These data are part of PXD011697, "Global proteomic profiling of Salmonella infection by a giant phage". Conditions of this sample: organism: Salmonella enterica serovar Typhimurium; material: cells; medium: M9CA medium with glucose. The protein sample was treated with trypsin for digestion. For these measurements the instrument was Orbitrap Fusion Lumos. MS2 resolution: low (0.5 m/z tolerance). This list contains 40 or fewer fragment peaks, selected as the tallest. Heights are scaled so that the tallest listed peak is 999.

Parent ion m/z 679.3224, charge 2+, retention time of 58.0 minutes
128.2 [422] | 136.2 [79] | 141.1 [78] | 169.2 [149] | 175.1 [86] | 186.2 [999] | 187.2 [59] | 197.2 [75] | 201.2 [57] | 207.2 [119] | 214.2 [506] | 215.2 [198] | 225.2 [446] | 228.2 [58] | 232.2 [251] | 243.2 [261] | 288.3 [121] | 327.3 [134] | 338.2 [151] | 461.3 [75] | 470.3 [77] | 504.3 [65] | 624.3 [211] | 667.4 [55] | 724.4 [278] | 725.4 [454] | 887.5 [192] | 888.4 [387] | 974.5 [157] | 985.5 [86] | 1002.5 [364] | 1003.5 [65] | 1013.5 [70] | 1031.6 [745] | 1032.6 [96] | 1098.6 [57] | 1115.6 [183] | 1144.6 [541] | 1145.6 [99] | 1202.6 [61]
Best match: [+42.0106]-LSINYTYNDGR (confidence 0.45) / [+42.0106]-LSLNYTYNDGR (confidence 0.45)
These differ only by I and L, which have the same mass.
Precursor neutral mass: 1356.630 Da
Identified fragments for the leading candidate:
  128.2 a1+
  136.2 Y immonium
  175.1 y1+
  214.2 y2-H2O+
  225.2 b2-H2O+
  232.2 y2+
  243.2 b2+
  338.2 b3-H2O+
  461.3 y4+
  470.3 b4+
  624.3 y5+
  725.4 y6+
  888.4 y7+
  985.5 y8-NH3+
  1002.5 y8+
  1003.5 y8+ 13C
  1115.6 y9+
  1202.6 y10+